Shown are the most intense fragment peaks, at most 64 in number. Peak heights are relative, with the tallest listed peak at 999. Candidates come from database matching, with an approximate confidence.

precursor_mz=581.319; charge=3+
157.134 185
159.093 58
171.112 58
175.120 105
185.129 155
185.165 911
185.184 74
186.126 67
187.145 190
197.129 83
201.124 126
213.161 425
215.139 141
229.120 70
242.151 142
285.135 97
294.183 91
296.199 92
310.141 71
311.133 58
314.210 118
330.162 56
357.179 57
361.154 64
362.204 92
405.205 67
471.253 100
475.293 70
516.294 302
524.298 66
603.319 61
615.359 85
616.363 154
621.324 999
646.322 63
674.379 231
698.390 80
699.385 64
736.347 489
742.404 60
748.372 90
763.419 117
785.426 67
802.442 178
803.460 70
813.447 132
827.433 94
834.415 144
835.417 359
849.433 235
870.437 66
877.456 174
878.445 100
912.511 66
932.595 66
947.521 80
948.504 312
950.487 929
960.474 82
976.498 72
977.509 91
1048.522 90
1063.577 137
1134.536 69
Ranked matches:
1. LQTQLNELQAQLSQK - 0.90
Modifications: none
Theoretical neutral mass: 1740.9370 Da
Cleavages seen: 8 of 14
Species: Mus musculus
Residues the ladder does not order: L1-Q2, T3-Q4, L5-N6, A10-Q11, S13-K15
Assignments:
157.134 185 n/a
159.093 58 n/a
171.112 58 n/a
175.120 105 n/a
185.129 155 n/a
185.165 911 n/a
185.184 74 n/a
186.126 67 n/a
187.145 190 n/a
197.129 83 n/a
201.124 126 n/a
213.161 425 n/a
215.139 141 n/a
229.120 70 n/a
242.151 142 b2
285.135 97 n/a
294.183 91 n/a
296.199 92 n/a
310.141 71 n/a
311.133 58 n/a
314.210 118 n/a
330.162 56 n/a
357.179 57 n/a
361.154 64 n/a
362.204 92 y3
405.205 67 n/a
471.253 100 b4
475.293 70 y4
516.294 302 n/a
524.298 66 n/a
603.319 61 n/a
615.359 85 n/a
616.363 154 n/a
621.324 999 n/a
646.322 63 n/a
674.379 231 y6
698.390 80 b6
699.385 64 n/a
736.347 489 n/a
742.404 60 y13-NH3(2+)
748.372 90 n/a
763.419 117 n/a
785.426 67 y7-NH3
802.442 178 y7
803.460 70 n/a
813.447 132 n/a
827.433 94 b7
834.415 144 n/a
835.417 359 n/a
849.433 235 n/a
870.437 66 n/a
877.456 174 n/a
878.445 100 n/a
912.511 66 n/a
932.595 66 n/a
947.521 80 n/a
948.504 312 n/a
950.487 929 n/a
960.474 82 n/a
976.498 72 n/a
977.509 91 n/a
1048.522 90 n/a
1063.577 137 n/a
1134.536 69 n/a

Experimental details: Sample source (organism): Mus musculus. Proteins were digested with trypsin. Spectra from Orbitrap Exploris 480, fragmentation method HCD.